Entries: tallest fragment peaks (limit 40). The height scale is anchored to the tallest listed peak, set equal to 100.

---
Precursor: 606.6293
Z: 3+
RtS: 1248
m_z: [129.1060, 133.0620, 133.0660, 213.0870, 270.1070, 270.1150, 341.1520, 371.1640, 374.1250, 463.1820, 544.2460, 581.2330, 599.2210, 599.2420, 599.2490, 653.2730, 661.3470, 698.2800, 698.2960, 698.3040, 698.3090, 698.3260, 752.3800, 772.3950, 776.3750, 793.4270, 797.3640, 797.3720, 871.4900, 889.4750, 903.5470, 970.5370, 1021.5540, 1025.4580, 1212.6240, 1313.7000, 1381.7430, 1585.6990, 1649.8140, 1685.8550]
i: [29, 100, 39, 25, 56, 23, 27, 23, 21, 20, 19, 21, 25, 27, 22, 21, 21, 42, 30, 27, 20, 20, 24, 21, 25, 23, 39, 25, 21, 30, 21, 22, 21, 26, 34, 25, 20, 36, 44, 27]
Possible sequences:
* GPDEEAVVDLGKTSSTVN: 0.90
Elemental formula: C75H124N20O32; Precursor error: -1.6 ppm; Intensity explained: 29%; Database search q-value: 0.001; Source protein: Sodium bicarbonate cotransporter 3 (SLC4A7, Q9Y6M7); Protein positions: 12-29; Organism: Homo sapiens; Observed mass: 1816.866 Da
Assigned peaks:
133.0620: y1
270.1070: b3
599.2210: b6
698.2960: b7
776.3750: y8-17
797.3640: b8
889.4750: y9-17
1685.8550: b17

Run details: The biological source of the sample is Homo sapiens. Sample conditions: run type: fraction series; strain: IHW09043; material: HLA-homozygous B lymphoblastoid cells; medium: RPMI with 15% fetal bovine serum and sodium pyruvate; extract: HLA-DQ-bound peptides (SPVL3 antibody affinity eluate); fraction: RP-HPLC fraction 20. The samples were not digested with a protease. Instrument = TripleTOF 5600.